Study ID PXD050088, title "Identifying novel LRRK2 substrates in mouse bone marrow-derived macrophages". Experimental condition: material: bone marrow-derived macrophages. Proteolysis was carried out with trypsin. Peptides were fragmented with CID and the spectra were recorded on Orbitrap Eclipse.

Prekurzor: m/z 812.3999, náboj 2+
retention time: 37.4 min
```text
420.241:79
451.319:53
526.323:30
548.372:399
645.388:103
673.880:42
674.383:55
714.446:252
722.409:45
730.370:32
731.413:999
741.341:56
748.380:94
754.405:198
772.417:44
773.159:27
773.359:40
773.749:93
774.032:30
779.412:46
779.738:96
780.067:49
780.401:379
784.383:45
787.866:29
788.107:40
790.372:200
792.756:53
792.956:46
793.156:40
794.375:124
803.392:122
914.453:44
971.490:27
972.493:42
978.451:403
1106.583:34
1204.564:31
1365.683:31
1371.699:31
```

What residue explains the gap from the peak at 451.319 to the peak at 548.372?
The observed gap, 97.053, agrees with the residue mass of proline (P), 97.053.

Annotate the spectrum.
420.241  b1
451.319  y1
548.372  y2
714.446  y4-H3PO4
741.341  b4
748.380  b5-CH4SO
780.401  parent-CH4SO^2
794.375  b5-H2O
803.392  parent-H2O^2
978.451  b7-H3PO4
1106.583  y8-H3PO4
1204.564  y8

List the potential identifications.
[TMTpro]-DM[Oxidation]SSAPS[Phospho]PK[TMTpro] 99%

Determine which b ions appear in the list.
b1 and b4.

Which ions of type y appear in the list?
y1, y2 and y8.